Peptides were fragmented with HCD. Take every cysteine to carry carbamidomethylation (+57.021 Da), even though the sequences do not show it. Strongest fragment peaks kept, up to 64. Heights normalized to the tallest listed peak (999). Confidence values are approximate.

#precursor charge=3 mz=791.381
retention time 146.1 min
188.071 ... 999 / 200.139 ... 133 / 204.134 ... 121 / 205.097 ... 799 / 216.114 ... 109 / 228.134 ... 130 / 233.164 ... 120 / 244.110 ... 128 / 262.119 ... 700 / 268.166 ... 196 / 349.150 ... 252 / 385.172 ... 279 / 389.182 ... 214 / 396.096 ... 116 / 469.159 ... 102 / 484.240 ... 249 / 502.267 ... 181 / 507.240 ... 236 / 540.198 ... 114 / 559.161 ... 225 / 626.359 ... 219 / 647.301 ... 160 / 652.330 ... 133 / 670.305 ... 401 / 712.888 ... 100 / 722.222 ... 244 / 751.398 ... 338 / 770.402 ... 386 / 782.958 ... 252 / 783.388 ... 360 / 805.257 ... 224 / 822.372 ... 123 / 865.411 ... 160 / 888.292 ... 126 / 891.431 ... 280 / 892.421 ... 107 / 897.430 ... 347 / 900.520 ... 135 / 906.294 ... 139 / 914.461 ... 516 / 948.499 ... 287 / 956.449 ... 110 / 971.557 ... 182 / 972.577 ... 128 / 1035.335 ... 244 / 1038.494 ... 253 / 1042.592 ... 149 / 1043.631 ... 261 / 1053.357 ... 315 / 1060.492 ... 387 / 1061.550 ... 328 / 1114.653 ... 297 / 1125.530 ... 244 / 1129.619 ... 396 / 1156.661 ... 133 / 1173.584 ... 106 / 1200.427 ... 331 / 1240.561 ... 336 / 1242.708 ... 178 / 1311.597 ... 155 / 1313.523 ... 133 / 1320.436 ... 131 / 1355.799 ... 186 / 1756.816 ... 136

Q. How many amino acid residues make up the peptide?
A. A total of 22 residues.

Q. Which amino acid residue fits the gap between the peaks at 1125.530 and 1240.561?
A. gap=115.031; residue=aspartate (D); residue mass=115.027

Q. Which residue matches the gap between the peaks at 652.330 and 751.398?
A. With a residue mass of 99.068, valine (V) matches the gap of 99.068.

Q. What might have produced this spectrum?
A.
#1 APVPTGEVYFADSFDRGTLSGW (confidence 0.99)

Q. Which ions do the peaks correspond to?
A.
205.097: y_1
244.110: y_2-H2O
262.119: y_2
268.166: b_3
349.150: y_3
385.172: int PTGE
484.240: int PTGEV
647.301: y_12-H2O 2+
652.330: b_7
751.398: b_8
891.431: y_8
914.461: b_9
1038.494: y_9
1125.530: y_10
1240.561: y_11
1311.597: y_12

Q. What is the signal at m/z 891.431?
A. The peak at m/z 891.431 is the ion y_8, which here means the last 8 residues (DRGTLSGW), charge 1+.